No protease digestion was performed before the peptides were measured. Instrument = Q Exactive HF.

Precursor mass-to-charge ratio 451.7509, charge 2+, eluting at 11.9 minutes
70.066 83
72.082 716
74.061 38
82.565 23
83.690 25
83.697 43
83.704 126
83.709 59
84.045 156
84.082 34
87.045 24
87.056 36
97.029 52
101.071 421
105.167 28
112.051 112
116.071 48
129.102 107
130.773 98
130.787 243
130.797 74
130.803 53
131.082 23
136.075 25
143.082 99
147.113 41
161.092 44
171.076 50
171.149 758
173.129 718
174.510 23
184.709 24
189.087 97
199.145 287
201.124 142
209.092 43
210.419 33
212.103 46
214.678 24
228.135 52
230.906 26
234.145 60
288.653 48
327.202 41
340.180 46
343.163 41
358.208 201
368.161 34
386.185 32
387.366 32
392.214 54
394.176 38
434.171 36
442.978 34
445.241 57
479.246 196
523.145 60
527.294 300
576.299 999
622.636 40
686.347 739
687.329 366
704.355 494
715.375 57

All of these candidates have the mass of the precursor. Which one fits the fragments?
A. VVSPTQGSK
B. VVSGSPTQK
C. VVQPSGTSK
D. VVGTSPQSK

(C)
Match counts for b and y ions: 4 for A, 3 for B, 9 for C and 4 for D.

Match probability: 0.99
Matched peaks:
- 70.066: immonium P
- 72.082: immonium V
- 74.061: immonium T
- 84.045: immonium Q-NH3
- 84.082: immonium K-NH3
- 101.071: immonium Q
- 129.102: y1-H2O
- 147.113: y1
- 161.092: int(TS-CO)
- 171.076: int(TS-H2O)
- 171.149: a2
- 189.087: int(TS)
- 199.145: b2
- 228.135: int(VQ)
- 234.145: y2
- 288.653: y6^2+
- 327.202: b3
- 343.163: int(PSGT)
- 392.214: y4
- 479.246: y5
- 576.299: y6
- 686.347: y7-H2O
- 687.329: y7-NH3
- 704.355: y7